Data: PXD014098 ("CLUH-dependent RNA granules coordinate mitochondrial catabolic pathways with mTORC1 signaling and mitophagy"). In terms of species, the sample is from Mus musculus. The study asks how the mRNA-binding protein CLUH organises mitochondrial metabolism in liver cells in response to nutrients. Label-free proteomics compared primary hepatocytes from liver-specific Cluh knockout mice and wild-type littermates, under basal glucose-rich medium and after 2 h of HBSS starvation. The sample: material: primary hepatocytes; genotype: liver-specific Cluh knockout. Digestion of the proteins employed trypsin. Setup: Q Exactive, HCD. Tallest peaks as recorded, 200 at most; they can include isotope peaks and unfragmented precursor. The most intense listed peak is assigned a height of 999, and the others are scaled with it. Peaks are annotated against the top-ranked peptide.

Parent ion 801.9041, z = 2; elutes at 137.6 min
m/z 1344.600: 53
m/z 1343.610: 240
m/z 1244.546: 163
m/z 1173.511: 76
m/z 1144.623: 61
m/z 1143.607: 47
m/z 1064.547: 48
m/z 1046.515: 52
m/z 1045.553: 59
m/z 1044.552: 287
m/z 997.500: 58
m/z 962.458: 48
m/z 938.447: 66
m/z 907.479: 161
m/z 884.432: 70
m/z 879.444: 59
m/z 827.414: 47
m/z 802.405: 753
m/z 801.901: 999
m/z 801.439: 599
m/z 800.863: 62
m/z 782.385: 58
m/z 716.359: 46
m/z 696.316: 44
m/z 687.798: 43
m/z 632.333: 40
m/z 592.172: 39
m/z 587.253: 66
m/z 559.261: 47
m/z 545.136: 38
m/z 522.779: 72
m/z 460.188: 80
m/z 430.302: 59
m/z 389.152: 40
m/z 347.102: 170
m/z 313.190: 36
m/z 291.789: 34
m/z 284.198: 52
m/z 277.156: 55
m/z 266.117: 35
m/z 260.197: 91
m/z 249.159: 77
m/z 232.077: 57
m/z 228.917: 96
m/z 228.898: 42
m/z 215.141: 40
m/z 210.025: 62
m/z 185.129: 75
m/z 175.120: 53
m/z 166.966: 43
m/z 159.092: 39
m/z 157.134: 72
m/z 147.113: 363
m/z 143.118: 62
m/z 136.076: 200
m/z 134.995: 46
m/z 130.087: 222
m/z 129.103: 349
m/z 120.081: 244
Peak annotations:
- 147.113: y1
- 260.197: y2
- 430.302: y4
- 907.479: y8
- 1044.552: y9
- 522.779: y9++
- 1143.607: y10
- 232.077: b2
- 347.102: b3
- 460.188: b4
- 559.261: b5
- 696.316: b6
- 1173.511: b10
- 587.253: b10++
- 1244.546: b11
- 1343.610: b12
- 129.103: y1-H2O
- 130.087: y1-NH3
- 801.901: prec++
- 284.198: internal-AVI
- 389.152: internal-C[+57.0215]DL
- 120.081: imm F
- 802.405: prec++ iso1
- 1045.553: y9 iso1
Candidates, best first:
- AC[+57.0215]DLVHNFTDAVIK	firm, 99%
Modified residues: carbamidomethylation on C2
Elemental formula: C70H111N19O22S
Error: +4.0 ppm
Intensity explained: 65%
Backbone bonds with an ion: 9 of 13
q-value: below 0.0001
From protein: Cytochrome P450 CYP4F13 (Cyp4f13, Q99N19)
Protein positions: 259-272
Taxon: Mus musculus
Observed mass: 1601.794 Da